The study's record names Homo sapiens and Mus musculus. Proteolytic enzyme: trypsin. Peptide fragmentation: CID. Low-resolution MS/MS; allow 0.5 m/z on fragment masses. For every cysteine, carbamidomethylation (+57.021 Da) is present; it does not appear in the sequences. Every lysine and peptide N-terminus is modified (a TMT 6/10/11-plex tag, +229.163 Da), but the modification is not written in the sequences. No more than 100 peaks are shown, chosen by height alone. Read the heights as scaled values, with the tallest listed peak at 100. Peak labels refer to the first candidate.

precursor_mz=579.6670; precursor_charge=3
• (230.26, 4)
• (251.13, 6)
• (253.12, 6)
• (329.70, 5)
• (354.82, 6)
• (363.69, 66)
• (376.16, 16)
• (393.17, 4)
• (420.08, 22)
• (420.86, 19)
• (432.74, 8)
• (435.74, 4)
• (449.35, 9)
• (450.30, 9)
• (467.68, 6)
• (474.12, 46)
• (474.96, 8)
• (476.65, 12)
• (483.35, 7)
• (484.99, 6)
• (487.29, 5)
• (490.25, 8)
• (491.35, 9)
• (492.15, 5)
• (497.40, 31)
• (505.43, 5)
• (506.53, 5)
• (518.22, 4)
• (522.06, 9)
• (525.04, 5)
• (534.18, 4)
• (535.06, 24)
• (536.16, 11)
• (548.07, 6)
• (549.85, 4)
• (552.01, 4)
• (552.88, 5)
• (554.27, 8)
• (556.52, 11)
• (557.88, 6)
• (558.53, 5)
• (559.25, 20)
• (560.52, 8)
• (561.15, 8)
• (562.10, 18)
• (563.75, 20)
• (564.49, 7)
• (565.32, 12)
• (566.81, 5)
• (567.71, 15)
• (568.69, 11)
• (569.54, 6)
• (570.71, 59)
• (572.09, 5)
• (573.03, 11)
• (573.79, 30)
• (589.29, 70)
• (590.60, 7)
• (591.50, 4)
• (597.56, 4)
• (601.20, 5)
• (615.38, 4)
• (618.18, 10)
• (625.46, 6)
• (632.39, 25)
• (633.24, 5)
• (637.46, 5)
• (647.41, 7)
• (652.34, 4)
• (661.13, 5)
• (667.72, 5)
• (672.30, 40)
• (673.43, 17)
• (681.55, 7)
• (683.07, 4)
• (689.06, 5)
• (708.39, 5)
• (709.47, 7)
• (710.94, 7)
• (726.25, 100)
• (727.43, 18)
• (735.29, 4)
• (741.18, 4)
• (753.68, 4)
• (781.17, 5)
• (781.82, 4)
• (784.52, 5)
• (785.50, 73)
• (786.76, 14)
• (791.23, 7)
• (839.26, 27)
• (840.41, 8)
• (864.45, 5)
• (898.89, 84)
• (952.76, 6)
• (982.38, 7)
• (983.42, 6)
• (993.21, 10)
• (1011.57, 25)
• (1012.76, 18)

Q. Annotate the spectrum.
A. 474.12 is y4, 589.29 is y5, 726.25 is y6, 363.69 is y6++, 839.26 is y7, 420.08 is y7++, 476.65 is y8++, 559.25 is b3, 672.30 is b4, 785.50 is b5, 1011.57 is b7, 632.39 is b9++, 497.40 is b7-H2O++, 573.79 is precursor-H2O+++, 474.96 is y4 isotope, 673.43 is b4 isotope, 727.43 is y6 isotope, 840.41 is y7 isotope, 1012.76 is b7 isotope

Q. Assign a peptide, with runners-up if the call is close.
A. LESLLIIHDANNR (99%)

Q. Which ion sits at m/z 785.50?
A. You are looking at b5 at m/z 785.50, which corresponds to the first 5 residues (LESLL), charge 1+.

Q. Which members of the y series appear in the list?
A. y4, y5, y6, y7 and y8.